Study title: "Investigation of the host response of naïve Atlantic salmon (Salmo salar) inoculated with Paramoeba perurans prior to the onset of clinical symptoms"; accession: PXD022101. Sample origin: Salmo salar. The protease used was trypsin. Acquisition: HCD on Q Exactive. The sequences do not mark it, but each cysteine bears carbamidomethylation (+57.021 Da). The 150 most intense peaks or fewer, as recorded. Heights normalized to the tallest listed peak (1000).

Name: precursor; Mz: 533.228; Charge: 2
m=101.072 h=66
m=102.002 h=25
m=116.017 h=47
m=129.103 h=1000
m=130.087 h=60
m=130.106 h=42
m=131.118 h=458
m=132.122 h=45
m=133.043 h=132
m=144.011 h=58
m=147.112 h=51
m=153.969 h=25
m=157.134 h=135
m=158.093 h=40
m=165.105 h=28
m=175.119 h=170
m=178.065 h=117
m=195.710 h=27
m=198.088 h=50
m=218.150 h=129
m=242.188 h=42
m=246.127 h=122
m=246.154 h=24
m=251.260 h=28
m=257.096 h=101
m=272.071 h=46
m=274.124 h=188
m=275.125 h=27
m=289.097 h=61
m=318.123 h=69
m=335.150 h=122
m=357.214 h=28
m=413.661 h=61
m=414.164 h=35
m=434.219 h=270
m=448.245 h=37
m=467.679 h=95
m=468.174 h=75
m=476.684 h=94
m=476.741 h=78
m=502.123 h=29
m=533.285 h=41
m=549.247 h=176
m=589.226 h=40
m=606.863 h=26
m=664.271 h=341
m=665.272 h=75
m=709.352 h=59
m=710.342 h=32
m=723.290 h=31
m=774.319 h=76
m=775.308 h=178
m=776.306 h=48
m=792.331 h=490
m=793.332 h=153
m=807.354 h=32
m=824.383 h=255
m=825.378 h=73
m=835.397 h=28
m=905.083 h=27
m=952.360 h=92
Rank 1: LCQDDVCR
Confidence: 99%
Modifications: only the fixed ones; Molecular formula: C40H68N14O16S2; Neutral mass: 1064.441 Da; Order taken from the database: none
Labelled peaks: Imm-Q = 101.07, Imm-C(cam) = 133.04, y1-NH3 = 158.09, y1 = 175.12, a2 = 246.13, b2 = 274.12, b2 M+1 = 275.13, CQ internal = 289.10, y2-NH3 = 318.12, y2 = 335.15, y3 = 434.22, y7-H2O²⁺ = 467.68, y7-NH3²⁺ = 468.17, y7²⁺ = 476.68, y4 = 549.25, y5 = 664.27, y5 M+1 = 665.27, y6-H2O = 774.32, y6-NH3 = 775.31, y6-NH3 M+1 = 776.31, y6 = 792.33, y6 M+1 = 793.33, y7 = 952.36
Apparently also in the isolation window: LKDFNTEAK, 2+, precursor 533.28. Ions: y1 = 147.11, y2 = 218.15, b2 = 242.19, b3 = 357.21, y4 = 448.25, y6 = 709.35, y7 = 824.38